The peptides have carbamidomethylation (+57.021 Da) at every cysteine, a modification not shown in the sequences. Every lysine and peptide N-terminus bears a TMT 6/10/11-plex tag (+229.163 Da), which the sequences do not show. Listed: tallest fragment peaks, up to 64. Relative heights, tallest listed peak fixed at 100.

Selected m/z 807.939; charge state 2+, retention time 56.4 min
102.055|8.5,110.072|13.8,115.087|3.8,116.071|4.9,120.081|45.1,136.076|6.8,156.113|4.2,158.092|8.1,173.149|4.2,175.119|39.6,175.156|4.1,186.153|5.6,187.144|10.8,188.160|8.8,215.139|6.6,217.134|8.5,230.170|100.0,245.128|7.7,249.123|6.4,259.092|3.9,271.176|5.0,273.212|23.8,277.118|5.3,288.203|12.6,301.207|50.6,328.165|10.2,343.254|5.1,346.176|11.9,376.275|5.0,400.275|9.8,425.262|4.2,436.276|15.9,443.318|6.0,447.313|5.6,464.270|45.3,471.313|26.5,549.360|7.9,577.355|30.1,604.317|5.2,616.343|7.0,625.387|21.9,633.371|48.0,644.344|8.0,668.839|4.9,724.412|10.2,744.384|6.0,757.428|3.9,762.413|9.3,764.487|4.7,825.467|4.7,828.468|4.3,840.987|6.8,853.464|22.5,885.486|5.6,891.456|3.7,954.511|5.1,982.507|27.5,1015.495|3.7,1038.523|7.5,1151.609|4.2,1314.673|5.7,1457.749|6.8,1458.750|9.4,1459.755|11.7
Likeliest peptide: AYIFEEPFTIR
Conf.: 99%
Mods: only the fixed ones
Chemical formula: C75[13C]4H116N15[15N]O20
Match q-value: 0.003
From protein: ATP-dependent 6-phosphofructokinase, muscle type (Pfkm, P47857)
Position in protein: 593-603
Species: Mus musculus
Neutral mass: 1613.863 Da
Order taken from the database: P7-T9
Marked peaks:
102.055|8.5 "immonium E",110.072|13.8 "none",115.087|3.8 "none",116.071|4.9 "none",120.081|45.1 "immonium F",136.076|6.8 "immonium Y",156.113|4.2 "none",158.092|8.1 "y_1-NH3",173.149|4.2 "none",175.119|39.6 "y_1",175.156|4.1 "none",186.153|5.6 "none",187.144|10.8 "internal-TI-CO",188.160|8.8 "none",215.139|6.6 "internal-TI",217.134|8.5 "internal-PF-CO",230.170|100.0 "intact tag",245.128|7.7 "internal-PF",249.123|6.4 "internal-FT",259.092|3.9 "internal-EE",271.176|5.0 "y_2-NH3",273.212|23.8 "a_1",277.118|5.3 "internal-FE",288.203|12.6 "y_2",301.207|50.6 "b_1",328.165|10.2 "internal-PFT-H2O",343.254|5.1 "none",346.176|11.9 "internal-PFT",376.275|5.0 "none",400.275|9.8 "none",425.262|4.2 "none",436.276|15.9 "a_2",443.318|6.0 "none",447.313|5.6 "none",464.270|45.3 "b_2",471.313|26.5 "none",549.360|7.9 "a_3",577.355|30.1 "b_3",604.317|5.2 "none",616.343|7.0 "y_5-NH3",625.387|21.9 "none",633.371|48.0 "y_5",644.344|8.0 "none",668.839|4.9 "none",724.412|10.2 "none",744.384|6.0 "none",757.428|3.9 "none",762.413|9.3 "y_6",764.487|4.7 "none",825.467|4.7 "a_5",828.468|4.3 "none",840.987|6.8 "none",853.464|22.5 "b_5",885.486|5.6 "none",891.456|3.7 "y_7",954.511|5.1 "a_6",982.507|27.5 "b_6",1015.495|3.7 "none",1038.523|7.5 "y_8",1151.609|4.2 "y_9",1314.673|5.7 "y_10",1457.749|6.8 "none",1458.750|9.4 "none",1459.755|11.7 "none"

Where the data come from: Biological source: Mus musculus. Protease used: trypsin. The mass spectrometer used was Q Exactive, with HCD as the fragmentation method.